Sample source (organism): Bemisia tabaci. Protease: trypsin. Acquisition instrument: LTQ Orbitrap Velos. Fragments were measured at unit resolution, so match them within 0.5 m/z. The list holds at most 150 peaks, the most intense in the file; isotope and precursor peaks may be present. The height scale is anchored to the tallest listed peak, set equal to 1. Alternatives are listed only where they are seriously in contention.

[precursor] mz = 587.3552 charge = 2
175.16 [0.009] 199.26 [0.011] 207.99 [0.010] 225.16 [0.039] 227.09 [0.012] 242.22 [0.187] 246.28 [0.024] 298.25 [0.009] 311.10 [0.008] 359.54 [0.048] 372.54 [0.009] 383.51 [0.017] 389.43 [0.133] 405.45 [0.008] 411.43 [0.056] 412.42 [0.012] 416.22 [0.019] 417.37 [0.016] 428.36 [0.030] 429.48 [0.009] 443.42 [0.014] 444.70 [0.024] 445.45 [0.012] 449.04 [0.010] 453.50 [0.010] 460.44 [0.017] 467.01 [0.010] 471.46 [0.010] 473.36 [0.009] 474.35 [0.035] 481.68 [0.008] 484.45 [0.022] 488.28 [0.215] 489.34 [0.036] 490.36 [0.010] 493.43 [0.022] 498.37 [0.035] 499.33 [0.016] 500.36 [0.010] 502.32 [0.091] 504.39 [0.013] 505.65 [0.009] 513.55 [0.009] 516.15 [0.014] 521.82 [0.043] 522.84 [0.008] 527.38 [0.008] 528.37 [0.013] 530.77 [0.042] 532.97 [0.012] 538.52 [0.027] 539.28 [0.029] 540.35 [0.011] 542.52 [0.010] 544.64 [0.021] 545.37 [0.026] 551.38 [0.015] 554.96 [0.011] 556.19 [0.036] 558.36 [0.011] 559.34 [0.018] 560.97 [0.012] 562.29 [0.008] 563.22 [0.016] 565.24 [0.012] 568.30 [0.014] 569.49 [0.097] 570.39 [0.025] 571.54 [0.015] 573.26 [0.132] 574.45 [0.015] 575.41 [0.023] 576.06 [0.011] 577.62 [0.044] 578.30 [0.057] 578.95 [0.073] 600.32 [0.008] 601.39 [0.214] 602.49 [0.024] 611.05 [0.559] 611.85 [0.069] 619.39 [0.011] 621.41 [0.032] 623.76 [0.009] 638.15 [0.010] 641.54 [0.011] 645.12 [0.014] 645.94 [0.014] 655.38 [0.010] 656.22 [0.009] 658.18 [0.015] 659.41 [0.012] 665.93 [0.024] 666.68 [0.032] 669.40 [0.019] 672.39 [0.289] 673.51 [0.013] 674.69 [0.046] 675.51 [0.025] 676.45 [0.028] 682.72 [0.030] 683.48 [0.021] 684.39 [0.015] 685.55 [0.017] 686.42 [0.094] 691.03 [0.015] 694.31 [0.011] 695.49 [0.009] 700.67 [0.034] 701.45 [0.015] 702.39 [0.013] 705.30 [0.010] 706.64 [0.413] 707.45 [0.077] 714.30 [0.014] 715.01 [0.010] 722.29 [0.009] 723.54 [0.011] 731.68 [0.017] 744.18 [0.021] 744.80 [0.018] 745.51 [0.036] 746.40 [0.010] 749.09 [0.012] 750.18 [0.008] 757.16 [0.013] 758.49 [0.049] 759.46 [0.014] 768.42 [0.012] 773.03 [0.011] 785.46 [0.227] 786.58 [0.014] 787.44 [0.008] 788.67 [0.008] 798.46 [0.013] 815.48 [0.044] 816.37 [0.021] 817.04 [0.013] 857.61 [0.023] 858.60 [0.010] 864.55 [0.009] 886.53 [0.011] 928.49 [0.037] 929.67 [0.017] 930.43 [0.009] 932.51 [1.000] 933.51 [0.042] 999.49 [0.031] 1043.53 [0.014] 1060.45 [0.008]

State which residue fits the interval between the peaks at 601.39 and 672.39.
That is a gap of 71.00, so it matches alanine (A) (residue mass 71.04).

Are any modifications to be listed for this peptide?
The answer is no.

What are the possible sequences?
IQFLAIELAR
Assignment confidence: 99%

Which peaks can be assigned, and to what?
b2-NH3: 225.16
b2: 242.22
y2: 246.28
a4: 474.35
b4-H2O: 484.45
y4: 488.28
y4 13C: 489.34
b4: 502.32
y9(2+): 530.77
a5: 545.37
b5: 573.26
b5 13C: 574.45
y5: 601.39
y5 13C: 602.49
y6: 672.39
y6 13C: 673.51
b6: 686.42
y7: 785.46
y7 13C: 786.58
b7: 815.48
b7 13C: 816.37
b8: 928.49
b8 13C: 929.67
y8: 932.51
y8 13C: 933.51
b9: 999.49

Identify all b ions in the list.
b2, b4, b5, b6, b7, b8 and b9.

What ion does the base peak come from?
m/z 932.51: y8, the last 8 residues (FLAIELAR), charge 1+.

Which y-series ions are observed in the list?
y2, y4, y5, y6, y7, y8 and y9.